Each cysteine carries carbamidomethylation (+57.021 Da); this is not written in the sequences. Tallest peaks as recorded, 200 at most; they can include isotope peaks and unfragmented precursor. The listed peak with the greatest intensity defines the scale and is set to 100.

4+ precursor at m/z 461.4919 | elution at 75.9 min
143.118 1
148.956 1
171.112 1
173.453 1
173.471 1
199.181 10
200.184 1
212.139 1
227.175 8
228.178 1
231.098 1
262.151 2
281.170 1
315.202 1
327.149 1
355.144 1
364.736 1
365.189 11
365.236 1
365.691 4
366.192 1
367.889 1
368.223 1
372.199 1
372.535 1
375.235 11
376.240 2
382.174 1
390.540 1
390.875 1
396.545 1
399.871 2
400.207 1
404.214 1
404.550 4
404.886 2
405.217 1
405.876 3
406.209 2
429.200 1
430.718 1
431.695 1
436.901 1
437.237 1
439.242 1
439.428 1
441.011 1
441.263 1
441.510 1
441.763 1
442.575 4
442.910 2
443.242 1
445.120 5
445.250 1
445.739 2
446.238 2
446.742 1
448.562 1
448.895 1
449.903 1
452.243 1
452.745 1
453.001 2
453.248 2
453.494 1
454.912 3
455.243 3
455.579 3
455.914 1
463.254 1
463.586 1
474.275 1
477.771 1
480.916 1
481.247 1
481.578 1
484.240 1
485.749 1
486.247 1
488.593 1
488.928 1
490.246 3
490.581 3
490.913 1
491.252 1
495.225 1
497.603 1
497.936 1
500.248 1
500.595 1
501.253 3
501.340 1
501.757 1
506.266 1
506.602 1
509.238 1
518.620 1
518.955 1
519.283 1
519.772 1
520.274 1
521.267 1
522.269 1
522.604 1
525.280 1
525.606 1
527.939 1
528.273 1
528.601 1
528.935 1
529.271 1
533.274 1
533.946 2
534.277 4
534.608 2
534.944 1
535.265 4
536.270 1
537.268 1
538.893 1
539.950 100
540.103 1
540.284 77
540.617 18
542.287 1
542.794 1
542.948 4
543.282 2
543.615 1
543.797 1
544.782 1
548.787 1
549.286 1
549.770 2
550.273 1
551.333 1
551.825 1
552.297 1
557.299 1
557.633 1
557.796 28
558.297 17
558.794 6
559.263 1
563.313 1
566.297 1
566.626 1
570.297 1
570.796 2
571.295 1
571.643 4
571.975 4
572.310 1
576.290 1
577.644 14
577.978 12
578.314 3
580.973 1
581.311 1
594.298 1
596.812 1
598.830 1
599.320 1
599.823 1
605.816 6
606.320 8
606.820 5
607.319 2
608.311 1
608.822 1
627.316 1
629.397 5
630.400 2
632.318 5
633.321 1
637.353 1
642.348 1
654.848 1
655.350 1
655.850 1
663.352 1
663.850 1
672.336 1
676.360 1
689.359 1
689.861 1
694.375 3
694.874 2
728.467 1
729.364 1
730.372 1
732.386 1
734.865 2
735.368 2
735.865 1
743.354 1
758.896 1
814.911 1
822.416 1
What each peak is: 262.151 is y2 +SR, 375.235 is y3 +L, 535.265 is y4 +C, 632.318 is y5 +P, 729.364 is y6 +P, 365.189 is y6^2+, 642.348 is y11^2+, 501.253 is b10^2+, 557.796 is b11^2+ +L, 372.199 is b11^3+, 606.320 is b12^2+ +P, 404.550 is b12^3+, 654.848 is b13^2+ +P, 436.901 is b13^3+, 734.865 is b14^2+ +C, 490.246 is b14^3+, 527.939 is b15^3+ +L, 548.787 is b11-H2O^2+, 549.286 is b11-NH3^2+, 355.144 is internal PPC, 365.691 is y6^2+ isotope, 366.192 is y6^2+ 2nd isotope, 372.535 is b11^3+ isotope, 376.240 is y3 isotope, 404.886 is b12^3+ isotope, 405.217 is b12^3+ 2nd isotope, 437.237 is b13^3+ isotope, 490.581 is b14^3+ isotope, 490.913 is b14^3+ 2nd isotope, 501.757 is b10^2+ isotope, 528.273 is b15^3+ isotope, 536.270 is y4 isotope, 558.297 is b11^2+ isotope, 558.794 is b11^2+ 2nd isotope, 606.820 is b12^2+ isotope, 607.319 is b12^2+ 2nd isotope, 633.321 is y5 isotope, 655.350 is b13^2+ isotope, 655.850 is b13^2+ 2nd isotope, 730.372 is y6 isotope, 735.368 is b14^2+ isotope, 735.865 is b14^2+ 2nd isotope
Possible peptides:
1) KGTASDADRVLPPCLSR	90%
Modified residues: only the fixed ones
Monoisotopic mass: 1841.9418 Da
Precursor mass error: -1.8 ppm
Matched intensity: 26%
Bond coverage: 7 of 16
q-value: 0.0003
From protein: Regulating synaptic membrane exocytosis protein 1 (Rims1, Q99NE5)
Species: Mus musculus
Likely interfering peptide: IITENGDHHVVQLQLK, 4+, precursor 461.76. Ions: 227.175 is b2, 501.340 is y4, 629.397 is y5, 728.467 is y6, 743.354 is b7

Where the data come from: Organism of origin: Mus musculus. Digest: trypsin. Peptides were fragmented with CID and the spectra were recorded on LTQ Orbitrap Elite.